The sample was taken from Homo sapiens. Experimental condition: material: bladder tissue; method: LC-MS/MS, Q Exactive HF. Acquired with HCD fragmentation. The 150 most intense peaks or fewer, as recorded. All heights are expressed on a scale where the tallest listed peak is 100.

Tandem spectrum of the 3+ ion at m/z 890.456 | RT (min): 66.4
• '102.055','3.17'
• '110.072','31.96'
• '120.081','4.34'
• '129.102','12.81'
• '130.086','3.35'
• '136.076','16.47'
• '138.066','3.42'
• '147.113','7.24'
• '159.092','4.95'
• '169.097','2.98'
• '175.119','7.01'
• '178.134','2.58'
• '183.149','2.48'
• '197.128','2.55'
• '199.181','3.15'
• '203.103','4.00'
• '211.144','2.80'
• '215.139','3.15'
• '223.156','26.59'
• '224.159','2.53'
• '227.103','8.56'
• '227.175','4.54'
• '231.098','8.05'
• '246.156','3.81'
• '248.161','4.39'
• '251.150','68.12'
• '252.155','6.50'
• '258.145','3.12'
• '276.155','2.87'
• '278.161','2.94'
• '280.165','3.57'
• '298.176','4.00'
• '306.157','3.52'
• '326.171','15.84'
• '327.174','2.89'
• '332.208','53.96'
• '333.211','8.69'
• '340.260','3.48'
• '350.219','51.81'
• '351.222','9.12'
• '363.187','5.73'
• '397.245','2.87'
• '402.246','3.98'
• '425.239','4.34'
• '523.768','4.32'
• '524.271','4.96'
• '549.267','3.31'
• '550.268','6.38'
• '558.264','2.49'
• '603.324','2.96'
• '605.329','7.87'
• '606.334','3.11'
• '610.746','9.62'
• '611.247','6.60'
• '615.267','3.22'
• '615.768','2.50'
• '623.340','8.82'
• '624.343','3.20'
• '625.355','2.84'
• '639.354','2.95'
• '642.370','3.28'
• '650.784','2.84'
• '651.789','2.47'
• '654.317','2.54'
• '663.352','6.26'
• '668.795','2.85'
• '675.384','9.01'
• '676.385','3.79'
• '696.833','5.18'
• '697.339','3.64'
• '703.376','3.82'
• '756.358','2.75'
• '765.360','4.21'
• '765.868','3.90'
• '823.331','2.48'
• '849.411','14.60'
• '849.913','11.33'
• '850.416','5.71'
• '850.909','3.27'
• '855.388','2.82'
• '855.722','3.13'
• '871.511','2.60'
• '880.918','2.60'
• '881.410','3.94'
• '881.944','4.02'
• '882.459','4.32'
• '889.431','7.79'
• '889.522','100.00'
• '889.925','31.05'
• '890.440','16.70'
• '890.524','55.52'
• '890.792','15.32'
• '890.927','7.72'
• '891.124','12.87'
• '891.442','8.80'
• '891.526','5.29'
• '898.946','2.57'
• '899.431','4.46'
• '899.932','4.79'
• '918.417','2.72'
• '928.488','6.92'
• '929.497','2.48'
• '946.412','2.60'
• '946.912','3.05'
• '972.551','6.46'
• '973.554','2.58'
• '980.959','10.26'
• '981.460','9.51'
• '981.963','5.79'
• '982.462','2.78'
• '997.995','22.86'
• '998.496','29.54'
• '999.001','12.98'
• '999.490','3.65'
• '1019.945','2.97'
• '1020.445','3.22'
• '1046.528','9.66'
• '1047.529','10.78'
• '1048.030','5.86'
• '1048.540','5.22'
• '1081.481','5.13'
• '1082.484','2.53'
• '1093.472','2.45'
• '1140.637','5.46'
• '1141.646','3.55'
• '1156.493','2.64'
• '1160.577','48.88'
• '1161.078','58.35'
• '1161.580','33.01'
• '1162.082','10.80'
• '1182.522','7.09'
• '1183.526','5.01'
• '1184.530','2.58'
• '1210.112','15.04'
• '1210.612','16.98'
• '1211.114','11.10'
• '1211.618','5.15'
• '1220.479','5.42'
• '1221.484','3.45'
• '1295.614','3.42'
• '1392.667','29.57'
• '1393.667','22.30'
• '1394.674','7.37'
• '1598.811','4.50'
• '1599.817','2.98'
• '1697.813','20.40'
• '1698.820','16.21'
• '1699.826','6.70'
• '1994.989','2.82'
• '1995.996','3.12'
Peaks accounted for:
175.119 y1
402.246 y4
918.417 y8
1081.481 y9
1182.522 y10
1295.614 y11
1392.667 y12
696.833 y12^2+
765.360 y13^2+
1697.813 y15
849.411 y15^2+
898.946 y16^2+
1994.989 y18
997.995 y18^2+
1047.529 y19^2+
1160.577 y21^2+
1210.112 y22^2+
251.150 b2
350.219 b3
675.384 b6
972.551 b9
1140.637 b11
639.354 b12^2+
756.358 y13-H2O^2+
332.208 b3-H2O
223.156 a2
169.097 int PA
183.149 int PL-CO
197.128 int VP
211.144 int PL
215.139 int LT
227.103 int PE
280.165 int VPT-H2O
298.176 int VPT
306.157 int PAH
326.171 int VPE
397.245 int VPTV
425.239 int VPEV
524.271 int PEVPT
603.324 int PTVPAH
623.340 int PEVPTV
102.055 imm. E
110.072 imm. H
136.076 imm. Y
224.159 a2 iso1
252.155 b2 iso1
327.174 int VPE iso1
333.211 b3-H2O iso1
351.222 b3 iso1
624.343 int PEVPTV iso1
676.385 b6 iso1
697.339 y12^2+ iso1
765.868 y13^2+ iso1
849.913 y15^2+ iso1
850.416 y15^2+ iso2
973.554 b9 iso1
998.496 y18^2+ iso1
999.001 y18^2+ iso2
1048.030 y19^2+ iso1
1048.540 y19^2+ iso2
1082.484 y9 iso1
1141.646 b11 iso1
1161.078 y21^2+ iso1
1161.580 y21^2+ iso2
1162.082 y21^2+ iso3
1183.526 y10 iso1
1184.530 y10 iso2
1210.612 y22^2+ iso1
1211.114 y22^2+ iso2
1211.618 y22^2+ iso3
1393.667 y12 iso1
1394.674 y12 iso2
1698.820 y15 iso1
1699.826 y15 iso2
1995.996 y18 iso1
Proposed peptides:
1) HLVPEVPTVPAHPLTYEEEEVAGR (confident)
Calculated monoisotopic mass: 2668.3497 Da; Cleavages seen: 14 of 23; Protein match: Zinc finger and BTB domain-containing protein 7B (ZBTB7B, O15156); Residues whose order the peaks leave open: H1-L2, P4-E5, P7-T8, P10-A11, V21-G23